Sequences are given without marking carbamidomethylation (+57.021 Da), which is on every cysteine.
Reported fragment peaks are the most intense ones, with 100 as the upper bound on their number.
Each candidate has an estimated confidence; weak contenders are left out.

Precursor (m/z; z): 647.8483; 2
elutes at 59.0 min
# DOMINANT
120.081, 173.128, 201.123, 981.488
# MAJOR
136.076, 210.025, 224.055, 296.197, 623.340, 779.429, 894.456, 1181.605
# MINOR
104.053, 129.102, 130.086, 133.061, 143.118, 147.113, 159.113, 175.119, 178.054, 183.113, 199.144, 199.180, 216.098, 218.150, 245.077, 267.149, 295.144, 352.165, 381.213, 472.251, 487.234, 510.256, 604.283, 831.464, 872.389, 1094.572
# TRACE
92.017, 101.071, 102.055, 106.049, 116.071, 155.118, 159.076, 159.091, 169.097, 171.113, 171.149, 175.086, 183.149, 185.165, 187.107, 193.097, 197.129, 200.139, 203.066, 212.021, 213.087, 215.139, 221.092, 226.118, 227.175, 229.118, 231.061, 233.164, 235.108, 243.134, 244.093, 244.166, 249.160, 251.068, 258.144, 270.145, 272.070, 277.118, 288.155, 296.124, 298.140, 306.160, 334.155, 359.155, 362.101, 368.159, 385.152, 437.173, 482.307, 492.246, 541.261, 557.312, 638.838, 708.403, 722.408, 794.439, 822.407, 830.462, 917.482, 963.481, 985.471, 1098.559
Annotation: 147.113 (y1 +K), 218.150 (y2 +A), 381.213 (y3 +Y), 510.256 (y4 +E), 623.340 (y5 +I), 722.408 (y6 +V), 779.429 (y7 +G), 894.456 (y8 +D), 981.488 (y9 +S), 1094.572 (y10 +L), 1181.605 (y11 +S), 201.123 (b2 +IS), 129.102 (y1-18), 130.086 (y1-17), 200.139 (y2-18), 492.246 (y4-18), 963.481 (y9-18), 183.113 (b2-18), 296.197 (b3-18), 173.128 (a2), 638.838 (precursor-18^2+), 203.066 (int(SD)), 215.139 (int(IE-28)), 235.108 (int(YA)), 243.134 (int(IE)), 270.145 (int(SLS-18)), 288.155 (int(SLS)), 359.155 (int(SDGV)), 102.055 (immonium E), 136.076 (immonium Y)
Hits:
1. ISLSDGVIEYAK: near certain
Modifications: none; Theoretical neutral mass: 1293.6816 Da; Error: +0.3 ppm; Backbone bonds with an ion: 11 of 11; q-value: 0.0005; Cleavage: one end was not made by the enzyme

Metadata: The protease here was trypsin. Fragmentation was carried out by HCD, with Q Exactive as the instrument.